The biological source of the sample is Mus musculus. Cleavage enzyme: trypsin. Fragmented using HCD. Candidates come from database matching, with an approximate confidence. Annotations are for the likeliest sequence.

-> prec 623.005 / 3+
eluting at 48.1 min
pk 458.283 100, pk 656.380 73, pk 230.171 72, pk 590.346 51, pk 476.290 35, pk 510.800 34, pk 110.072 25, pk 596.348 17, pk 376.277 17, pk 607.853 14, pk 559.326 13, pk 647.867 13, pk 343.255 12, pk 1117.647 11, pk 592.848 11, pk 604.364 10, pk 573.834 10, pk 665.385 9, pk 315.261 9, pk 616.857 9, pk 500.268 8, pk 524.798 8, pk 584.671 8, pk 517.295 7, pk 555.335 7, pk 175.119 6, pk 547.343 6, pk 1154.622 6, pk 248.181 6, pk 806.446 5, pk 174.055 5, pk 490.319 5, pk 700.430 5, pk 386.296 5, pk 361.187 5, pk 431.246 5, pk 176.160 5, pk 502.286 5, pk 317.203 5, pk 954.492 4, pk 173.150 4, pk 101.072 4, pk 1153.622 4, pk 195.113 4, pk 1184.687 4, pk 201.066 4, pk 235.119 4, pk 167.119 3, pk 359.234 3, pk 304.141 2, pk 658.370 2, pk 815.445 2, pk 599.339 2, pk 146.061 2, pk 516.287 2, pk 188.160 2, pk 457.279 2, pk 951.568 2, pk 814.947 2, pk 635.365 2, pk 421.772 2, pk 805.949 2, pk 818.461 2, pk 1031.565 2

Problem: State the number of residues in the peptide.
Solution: 12 residues in total.

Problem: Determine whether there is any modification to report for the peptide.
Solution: Yes, list a TMT 6/10/11-plex tag on the N-terminus, phosphorylation on S6 and a TMT 6/10/11-plex tag on K12.

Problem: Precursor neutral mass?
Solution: 1865.993 Da, where the mass equals 3 times (m/z − 1.00728).

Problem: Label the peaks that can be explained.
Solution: 376.28 y1+, 359.23 y4++, 951.57 y6+, 476.29 y6++, 343.26 b1+, 458.28 b2+, 555.34 b3+, 700.43 y4-NH3+, 510.80 y7-H3PO4++, 1117.65 y8-H3PO4+, 559.33 y8-H3PO4++, 607.85 y9-H3PO4++, 656.38 y10-H3PO4++, 818.46 b6-H3PO4+, 315.26 a1+, 590.35 p-H3PO4+++, 167.12 int(PP-CO), 195.11 int(PP), 235.12 int(PH), 110.07 imm. H, 230.17 tag ion

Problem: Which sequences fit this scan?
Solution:
1) [+229.1629]-LDPPPS[+79.9663]PHANRK[+229.1629], 98%